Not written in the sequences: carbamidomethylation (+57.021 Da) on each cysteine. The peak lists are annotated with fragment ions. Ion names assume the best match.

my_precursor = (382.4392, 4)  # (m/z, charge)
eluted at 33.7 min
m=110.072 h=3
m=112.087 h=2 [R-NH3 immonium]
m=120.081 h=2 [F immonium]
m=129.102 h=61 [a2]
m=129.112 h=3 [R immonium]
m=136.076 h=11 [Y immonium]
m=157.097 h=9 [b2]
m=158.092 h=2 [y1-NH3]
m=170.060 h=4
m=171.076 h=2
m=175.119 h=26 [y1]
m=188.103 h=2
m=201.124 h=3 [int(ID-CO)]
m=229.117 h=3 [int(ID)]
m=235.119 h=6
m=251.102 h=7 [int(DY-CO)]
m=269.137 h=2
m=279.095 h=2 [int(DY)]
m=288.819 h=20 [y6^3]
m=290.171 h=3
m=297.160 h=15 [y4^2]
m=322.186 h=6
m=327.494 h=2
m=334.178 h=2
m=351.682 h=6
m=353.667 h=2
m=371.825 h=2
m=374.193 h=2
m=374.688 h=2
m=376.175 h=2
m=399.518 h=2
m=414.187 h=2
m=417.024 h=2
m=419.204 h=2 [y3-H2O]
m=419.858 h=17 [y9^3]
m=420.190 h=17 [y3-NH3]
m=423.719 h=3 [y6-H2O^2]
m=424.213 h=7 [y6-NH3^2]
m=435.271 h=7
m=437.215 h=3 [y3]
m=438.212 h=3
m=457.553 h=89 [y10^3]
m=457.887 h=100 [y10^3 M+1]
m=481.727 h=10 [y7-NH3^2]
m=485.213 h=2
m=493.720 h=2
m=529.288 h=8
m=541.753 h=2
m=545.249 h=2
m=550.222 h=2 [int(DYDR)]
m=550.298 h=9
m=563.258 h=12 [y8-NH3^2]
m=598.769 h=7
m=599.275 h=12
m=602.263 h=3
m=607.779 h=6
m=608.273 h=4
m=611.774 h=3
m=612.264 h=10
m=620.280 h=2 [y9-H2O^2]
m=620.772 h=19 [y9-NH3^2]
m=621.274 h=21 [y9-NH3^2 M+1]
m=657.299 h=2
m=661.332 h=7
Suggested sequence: GVIDYDRDRFDR
Estimated confidence: 95%
PTMs: none
Molecular formula: C65H99N21O22
Calculated monoisotopic mass: 1525.7274 Da
Precursor error: +0.2 ppm
Intensity explained: 77%
Bonds covered: 6 of 11
Taxon: Homo sapiens
Measured neutral mass: 1525.728 Da
Stretches of unproven order: G1-V2, D4-D6, R7-D8, F10-D11

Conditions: The sample derives from Homo sapiens. The protein sample was treated with trypsin for digestion. How were the ions fragmented? By HCD.